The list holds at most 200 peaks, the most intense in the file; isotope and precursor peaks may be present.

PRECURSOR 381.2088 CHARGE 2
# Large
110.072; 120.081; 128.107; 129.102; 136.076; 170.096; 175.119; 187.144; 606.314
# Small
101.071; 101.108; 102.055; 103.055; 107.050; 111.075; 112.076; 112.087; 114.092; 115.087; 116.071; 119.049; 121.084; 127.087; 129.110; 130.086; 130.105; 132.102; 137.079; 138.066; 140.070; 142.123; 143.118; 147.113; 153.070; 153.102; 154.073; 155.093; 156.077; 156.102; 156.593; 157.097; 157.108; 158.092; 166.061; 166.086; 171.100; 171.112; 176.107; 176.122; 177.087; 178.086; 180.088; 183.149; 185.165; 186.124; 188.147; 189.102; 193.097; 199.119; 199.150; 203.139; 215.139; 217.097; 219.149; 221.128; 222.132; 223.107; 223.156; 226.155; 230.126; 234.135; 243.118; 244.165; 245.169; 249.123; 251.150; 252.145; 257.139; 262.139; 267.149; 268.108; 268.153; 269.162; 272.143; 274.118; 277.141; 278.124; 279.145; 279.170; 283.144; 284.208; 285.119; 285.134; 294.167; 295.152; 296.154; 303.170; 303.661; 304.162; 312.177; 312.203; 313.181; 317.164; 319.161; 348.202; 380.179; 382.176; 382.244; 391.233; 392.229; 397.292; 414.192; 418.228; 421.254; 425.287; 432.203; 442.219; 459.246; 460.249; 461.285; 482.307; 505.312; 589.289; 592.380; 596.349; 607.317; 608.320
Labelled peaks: nothing assigned
Possible sequences: no peptide assigned
Observed mass: 760.403 Da

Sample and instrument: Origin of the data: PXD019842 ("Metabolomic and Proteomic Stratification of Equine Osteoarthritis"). The material is from Equus caballus. Experimental condition: material: synovial fluid; extract: ProteoMiner depleted. The protease used was trypsin. Recorded on Q Exactive.